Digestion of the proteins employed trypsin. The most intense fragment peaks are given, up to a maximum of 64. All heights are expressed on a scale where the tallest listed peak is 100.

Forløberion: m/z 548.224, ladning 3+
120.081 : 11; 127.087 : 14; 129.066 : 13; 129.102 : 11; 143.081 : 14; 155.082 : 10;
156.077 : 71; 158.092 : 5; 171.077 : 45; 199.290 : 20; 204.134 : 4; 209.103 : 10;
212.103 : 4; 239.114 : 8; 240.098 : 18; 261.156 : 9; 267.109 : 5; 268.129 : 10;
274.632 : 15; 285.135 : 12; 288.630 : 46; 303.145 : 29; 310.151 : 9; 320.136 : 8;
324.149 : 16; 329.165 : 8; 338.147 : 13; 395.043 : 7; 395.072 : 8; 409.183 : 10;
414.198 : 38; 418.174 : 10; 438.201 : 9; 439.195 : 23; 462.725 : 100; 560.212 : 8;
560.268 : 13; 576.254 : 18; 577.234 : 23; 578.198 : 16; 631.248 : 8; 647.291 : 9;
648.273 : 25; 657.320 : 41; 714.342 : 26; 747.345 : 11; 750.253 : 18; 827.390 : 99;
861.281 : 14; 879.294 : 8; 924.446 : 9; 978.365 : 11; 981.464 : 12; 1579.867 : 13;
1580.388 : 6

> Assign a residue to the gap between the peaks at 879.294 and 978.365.
The two peaks differ by 99.071; this matches valine (V), residue mass 99.068.

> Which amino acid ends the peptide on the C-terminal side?
Histidine, i.e. H.

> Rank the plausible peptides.
QQAEHAVEGDC[Carbamidomethyl]DFH
Confidence in the match: very high

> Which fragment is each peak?
Imm-F at 120.08; y(1) at 156.08; b(2)-H2O at 239.11; b(2)-NH3 at 240.10; y(2)-H2O at 285.14; b(5)-H2O²⁺ at 288.63; y(2) at 303.15; b(3)-H2O at 310.15; int(AEH-H2O) at 320.14; b(6)-H2O²⁺ at 324.15; int(AEH) at 338.15; int(AEHA) at 409.18; y(3) at 418.17; b(8)-H2O²⁺ at 438.20; b(4)-H2O at 439.20; b(5)-H2O at 576.25; b(5)-NH3 at 577.23; y(4) at 578.20; b(6)-H2O at 647.29; b(6)-NH3 at 648.27; b(7)-NH3 at 747.35; y(6) at 750.25; y(7)-H2O at 861.28; y(7) at 879.29; y(8) at 978.37

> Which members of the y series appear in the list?
y1, y2, y3, y4, y6, y7 and y8.

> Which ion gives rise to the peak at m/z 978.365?
Assignment for m/z 978.365: y(8), i.e. the last 8 residues (VEGDCDFH), charge 1+.